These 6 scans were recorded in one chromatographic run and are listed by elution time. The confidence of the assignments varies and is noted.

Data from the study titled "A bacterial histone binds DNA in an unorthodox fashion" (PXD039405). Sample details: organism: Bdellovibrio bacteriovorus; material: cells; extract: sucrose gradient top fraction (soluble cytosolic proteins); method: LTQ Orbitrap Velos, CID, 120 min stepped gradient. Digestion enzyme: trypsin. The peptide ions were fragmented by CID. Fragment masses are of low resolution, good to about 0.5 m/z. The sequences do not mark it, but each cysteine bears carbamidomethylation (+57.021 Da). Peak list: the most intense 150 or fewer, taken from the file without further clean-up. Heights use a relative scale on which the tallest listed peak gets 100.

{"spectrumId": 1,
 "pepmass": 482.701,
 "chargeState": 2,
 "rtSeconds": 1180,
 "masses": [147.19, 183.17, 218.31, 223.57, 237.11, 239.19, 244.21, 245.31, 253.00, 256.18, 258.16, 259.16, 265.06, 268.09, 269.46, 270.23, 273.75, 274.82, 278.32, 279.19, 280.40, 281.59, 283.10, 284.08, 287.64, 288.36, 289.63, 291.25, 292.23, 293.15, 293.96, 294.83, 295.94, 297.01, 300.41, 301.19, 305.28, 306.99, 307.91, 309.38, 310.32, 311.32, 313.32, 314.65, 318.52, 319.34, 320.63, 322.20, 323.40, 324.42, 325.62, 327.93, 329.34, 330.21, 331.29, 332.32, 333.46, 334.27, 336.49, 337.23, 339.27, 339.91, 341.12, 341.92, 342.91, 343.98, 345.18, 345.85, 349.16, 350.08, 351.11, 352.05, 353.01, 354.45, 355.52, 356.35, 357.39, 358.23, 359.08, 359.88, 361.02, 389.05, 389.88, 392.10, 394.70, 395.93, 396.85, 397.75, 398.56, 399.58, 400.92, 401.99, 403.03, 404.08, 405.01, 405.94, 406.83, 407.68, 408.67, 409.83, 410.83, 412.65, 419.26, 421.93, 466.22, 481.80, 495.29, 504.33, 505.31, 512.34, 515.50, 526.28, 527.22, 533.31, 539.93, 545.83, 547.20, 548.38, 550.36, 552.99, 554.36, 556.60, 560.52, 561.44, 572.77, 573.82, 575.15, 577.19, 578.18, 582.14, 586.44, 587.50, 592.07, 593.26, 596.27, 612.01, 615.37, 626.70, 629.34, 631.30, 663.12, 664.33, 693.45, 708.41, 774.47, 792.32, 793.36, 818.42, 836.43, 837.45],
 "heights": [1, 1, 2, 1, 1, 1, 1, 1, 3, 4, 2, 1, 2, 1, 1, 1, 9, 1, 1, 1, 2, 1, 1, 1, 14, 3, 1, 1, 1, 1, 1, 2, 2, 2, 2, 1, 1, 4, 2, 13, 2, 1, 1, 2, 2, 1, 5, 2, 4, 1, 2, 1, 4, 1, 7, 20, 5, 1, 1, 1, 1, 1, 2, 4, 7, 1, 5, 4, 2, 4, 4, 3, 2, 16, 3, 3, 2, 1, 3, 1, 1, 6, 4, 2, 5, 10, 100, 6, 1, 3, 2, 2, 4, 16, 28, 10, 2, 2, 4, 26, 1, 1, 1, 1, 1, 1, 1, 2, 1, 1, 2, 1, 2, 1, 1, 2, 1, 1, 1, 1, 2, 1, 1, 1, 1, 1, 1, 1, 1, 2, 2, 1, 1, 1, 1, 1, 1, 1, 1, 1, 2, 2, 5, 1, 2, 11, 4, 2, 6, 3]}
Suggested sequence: unidentified

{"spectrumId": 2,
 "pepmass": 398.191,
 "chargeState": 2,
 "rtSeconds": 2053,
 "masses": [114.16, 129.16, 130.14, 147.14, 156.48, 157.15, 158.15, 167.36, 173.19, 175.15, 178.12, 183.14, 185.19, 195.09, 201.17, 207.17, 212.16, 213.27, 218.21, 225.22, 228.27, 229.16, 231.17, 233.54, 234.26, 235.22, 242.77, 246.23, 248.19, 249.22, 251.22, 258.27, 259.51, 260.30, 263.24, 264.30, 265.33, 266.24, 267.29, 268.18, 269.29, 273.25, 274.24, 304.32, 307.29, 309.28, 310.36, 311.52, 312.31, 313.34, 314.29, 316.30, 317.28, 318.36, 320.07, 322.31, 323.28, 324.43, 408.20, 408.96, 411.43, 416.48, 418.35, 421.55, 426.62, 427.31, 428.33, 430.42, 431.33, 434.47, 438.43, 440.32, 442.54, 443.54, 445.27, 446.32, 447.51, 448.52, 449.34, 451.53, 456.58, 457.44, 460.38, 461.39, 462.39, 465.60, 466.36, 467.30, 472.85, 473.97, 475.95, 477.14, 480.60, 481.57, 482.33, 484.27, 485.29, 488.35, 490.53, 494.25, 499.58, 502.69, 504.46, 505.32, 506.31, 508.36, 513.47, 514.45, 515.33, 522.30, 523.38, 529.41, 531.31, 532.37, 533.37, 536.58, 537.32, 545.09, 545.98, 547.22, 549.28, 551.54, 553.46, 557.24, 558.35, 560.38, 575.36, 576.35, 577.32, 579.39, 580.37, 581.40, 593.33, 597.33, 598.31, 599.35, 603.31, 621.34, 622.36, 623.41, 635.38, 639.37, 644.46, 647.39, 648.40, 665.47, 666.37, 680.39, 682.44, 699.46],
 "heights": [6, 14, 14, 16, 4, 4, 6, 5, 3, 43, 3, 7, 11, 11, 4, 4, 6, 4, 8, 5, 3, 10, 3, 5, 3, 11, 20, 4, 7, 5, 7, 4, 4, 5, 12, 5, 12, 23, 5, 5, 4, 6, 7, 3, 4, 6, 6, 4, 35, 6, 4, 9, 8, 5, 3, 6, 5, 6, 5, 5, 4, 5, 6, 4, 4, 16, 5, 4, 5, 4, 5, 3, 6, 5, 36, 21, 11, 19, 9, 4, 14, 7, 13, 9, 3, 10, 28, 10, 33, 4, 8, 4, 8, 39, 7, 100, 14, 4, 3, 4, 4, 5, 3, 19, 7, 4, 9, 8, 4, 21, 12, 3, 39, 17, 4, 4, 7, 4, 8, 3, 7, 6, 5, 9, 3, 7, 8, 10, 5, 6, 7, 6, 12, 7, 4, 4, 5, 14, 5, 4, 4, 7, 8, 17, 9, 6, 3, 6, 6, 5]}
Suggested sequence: (pyro)-QSLDGHR (confidence 65%)
Peak identities: 484.27 y4, 175.15 y1, 312.31 y2 or b3, 242.77 y4++, 427.31 b4, 621.34 b6, 485.29 y4 iso1, 597.33 y5, 579.39 y5-H2O, 603.31 b6-H2O, 622.36 b6 iso1, 428.33 b4 iso1

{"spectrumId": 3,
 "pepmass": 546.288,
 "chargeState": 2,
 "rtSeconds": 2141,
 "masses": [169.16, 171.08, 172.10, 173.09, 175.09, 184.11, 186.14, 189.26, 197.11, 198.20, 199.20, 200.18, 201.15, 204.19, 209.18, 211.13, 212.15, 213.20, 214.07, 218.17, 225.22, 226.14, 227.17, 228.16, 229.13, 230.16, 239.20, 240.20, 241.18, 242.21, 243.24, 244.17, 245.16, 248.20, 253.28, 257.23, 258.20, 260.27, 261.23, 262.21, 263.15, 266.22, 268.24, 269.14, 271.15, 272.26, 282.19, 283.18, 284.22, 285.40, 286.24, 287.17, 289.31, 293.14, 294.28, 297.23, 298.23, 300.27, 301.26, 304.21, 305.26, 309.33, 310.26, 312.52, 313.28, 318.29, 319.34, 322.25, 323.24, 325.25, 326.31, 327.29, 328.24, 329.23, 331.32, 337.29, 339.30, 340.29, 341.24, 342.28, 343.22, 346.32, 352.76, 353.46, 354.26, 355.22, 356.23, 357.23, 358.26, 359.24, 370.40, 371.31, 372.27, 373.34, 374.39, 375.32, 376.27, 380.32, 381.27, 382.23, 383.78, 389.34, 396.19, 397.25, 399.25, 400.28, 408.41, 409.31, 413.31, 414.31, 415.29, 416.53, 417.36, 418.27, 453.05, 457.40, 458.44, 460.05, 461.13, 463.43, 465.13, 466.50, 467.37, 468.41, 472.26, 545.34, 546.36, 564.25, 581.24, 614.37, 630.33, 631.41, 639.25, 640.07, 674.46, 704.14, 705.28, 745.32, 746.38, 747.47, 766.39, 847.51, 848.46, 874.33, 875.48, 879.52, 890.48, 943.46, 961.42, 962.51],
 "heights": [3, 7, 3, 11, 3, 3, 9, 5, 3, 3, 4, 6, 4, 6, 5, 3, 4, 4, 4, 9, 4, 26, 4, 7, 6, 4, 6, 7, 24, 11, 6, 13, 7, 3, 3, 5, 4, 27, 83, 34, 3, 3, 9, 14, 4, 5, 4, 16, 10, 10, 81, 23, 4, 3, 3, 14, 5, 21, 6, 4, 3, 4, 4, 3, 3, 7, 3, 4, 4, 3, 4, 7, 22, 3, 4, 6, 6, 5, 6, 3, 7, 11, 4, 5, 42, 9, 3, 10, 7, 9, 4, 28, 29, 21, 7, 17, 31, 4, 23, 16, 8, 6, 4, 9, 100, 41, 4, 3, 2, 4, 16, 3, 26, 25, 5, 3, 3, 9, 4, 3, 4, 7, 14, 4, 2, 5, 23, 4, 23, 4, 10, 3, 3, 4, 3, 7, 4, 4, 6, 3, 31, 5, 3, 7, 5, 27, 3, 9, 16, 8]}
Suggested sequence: unidentified

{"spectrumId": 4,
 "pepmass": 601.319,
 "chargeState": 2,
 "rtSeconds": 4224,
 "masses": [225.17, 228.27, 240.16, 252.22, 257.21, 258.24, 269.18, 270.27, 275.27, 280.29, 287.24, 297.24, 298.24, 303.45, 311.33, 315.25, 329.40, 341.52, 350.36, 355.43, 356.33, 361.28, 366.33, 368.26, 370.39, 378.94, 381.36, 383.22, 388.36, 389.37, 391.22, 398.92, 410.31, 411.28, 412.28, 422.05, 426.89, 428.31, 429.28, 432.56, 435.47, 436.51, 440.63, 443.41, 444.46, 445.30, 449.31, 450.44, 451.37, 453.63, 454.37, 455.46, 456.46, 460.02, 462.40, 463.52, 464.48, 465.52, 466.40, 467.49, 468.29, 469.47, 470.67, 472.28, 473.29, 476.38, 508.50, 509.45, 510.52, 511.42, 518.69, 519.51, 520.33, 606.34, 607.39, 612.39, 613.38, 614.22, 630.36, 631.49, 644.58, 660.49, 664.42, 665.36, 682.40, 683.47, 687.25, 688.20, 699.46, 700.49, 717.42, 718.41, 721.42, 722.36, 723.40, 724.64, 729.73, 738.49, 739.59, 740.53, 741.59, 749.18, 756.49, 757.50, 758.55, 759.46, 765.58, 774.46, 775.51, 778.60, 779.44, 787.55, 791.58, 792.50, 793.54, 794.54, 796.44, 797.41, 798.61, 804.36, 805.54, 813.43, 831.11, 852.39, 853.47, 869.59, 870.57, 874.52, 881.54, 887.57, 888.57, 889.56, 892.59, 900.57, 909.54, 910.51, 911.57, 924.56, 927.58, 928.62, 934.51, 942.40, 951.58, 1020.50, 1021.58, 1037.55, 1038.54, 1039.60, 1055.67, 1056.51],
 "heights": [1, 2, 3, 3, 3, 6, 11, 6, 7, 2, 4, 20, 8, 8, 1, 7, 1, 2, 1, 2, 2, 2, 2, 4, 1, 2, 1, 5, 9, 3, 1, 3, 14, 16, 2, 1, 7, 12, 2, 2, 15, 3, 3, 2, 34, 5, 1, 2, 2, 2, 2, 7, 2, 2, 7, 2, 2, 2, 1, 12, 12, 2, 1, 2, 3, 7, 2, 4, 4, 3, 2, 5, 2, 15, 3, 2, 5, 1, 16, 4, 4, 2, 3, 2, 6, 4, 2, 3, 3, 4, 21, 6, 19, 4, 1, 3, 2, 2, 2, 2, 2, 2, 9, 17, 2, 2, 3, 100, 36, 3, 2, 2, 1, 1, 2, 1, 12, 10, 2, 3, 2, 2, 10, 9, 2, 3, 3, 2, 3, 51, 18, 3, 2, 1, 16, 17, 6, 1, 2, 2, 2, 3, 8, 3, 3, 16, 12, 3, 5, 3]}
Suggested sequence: QWLGSQNLQK (confidence 98%)
Molecular formula: C53H84N16O16 | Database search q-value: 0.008 | From protein: PilZ domain-containing protein (B9G79_06625, A0A1Z3N715)
Peak identities: 774.46 y7, 887.57 y8, 775.51 y7 iso1, 444.46 y8++, 717.42 y6, 297.24 b2-H2O, 888.57 y8 iso1, 910.51 b8-NH3, 757.50 y7-NH3, 630.36 y5, 411.28 b3-NH3, 909.54 b8-H2O, 1037.55 b9-H2O, 435.47 y8-H2O++, 410.31 b3-H2O, 796.44 b7-H2O, 468.29 b4-NH3, 428.31 b3, 388.36 y3, 756.49 y7-H2O, 315.25 b2, 275.27 y2, 682.40 b6-H2O, 718.41 y6 iso1, 911.57 b8-NH3 iso1, 613.38 y5-NH3, 287.24 a2, 631.49 y5 iso1, 683.47 b6-H2O iso1, 257.21 y2-H2O, 389.37 y3 iso1, 869.59 y8-H2O, 699.46 y6-H2O, 927.58 b8, 412.28 b3-NH3 iso1, 758.55 y7-NH3 iso1, 429.28 b3 iso1, 469.47 b4-NH3 iso1, 928.62 b8 iso1, 614.22 y5-NH3 iso1

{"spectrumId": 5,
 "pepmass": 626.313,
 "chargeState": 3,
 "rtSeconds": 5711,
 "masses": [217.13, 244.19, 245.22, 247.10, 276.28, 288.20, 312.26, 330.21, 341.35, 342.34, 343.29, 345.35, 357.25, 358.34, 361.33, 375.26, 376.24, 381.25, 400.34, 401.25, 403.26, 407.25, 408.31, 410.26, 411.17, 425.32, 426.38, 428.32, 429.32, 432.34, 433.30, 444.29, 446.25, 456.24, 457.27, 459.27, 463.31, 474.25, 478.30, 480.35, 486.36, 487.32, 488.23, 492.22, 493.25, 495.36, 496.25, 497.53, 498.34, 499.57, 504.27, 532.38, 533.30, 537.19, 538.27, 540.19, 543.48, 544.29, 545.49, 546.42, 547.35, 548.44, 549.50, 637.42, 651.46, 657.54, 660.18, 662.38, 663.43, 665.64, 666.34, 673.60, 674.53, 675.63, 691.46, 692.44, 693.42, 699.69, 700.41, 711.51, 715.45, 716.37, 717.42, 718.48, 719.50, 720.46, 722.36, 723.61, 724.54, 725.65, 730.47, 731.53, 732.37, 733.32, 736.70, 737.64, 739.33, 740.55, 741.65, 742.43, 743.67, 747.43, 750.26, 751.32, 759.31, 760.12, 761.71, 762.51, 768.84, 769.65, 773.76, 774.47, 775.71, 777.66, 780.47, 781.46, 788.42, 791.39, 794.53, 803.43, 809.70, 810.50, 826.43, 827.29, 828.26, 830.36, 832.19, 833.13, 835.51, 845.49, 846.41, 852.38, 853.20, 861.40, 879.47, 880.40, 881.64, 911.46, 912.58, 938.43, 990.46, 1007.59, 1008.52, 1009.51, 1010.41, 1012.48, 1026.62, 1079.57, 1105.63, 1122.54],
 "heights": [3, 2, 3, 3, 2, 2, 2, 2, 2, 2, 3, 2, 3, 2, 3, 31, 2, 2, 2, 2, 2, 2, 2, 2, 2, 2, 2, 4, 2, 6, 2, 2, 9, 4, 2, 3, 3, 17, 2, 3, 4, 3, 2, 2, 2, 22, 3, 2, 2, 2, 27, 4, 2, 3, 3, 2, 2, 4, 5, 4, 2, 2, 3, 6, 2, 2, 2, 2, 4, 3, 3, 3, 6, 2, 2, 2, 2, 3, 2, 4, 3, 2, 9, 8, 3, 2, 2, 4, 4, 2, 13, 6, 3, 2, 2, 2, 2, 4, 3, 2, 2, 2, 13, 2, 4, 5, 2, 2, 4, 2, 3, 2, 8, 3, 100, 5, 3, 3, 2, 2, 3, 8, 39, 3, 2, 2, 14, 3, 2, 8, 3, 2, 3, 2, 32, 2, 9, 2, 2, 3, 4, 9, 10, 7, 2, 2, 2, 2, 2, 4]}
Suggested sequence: unidentified

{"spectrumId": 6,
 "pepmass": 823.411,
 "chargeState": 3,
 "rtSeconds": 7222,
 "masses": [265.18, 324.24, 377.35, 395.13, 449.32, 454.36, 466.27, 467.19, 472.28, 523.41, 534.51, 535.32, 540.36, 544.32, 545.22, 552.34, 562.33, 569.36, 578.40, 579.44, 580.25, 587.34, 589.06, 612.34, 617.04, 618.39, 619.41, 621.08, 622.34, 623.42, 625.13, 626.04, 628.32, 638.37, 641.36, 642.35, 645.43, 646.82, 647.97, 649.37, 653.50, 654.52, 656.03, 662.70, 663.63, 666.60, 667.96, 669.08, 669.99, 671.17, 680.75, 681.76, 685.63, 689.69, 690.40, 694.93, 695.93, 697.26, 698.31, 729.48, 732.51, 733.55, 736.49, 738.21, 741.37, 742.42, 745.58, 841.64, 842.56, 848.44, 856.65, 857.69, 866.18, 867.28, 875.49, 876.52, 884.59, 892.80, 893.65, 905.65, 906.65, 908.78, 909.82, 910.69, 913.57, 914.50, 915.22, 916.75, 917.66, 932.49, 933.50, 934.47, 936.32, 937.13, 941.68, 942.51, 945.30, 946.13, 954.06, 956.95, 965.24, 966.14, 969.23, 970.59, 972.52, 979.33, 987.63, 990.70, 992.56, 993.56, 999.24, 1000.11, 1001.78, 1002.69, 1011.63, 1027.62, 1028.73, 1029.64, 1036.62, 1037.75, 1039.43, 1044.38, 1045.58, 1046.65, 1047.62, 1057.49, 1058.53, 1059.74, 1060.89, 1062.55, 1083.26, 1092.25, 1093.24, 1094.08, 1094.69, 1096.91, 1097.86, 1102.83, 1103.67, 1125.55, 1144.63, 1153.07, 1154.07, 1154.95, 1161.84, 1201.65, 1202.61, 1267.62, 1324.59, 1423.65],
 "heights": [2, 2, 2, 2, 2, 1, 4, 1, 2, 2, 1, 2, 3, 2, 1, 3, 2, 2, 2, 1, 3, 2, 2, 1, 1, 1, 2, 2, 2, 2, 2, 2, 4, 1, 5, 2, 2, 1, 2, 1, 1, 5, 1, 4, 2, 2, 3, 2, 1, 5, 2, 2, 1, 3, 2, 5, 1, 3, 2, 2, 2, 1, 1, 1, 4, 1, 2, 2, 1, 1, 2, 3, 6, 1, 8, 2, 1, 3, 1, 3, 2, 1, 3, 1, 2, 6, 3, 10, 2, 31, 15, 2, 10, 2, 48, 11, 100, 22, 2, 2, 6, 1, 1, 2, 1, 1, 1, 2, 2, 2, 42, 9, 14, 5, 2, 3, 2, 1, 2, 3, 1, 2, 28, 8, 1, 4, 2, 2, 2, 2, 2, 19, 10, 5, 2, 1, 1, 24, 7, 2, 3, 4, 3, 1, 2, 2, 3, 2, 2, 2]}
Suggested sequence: unassigned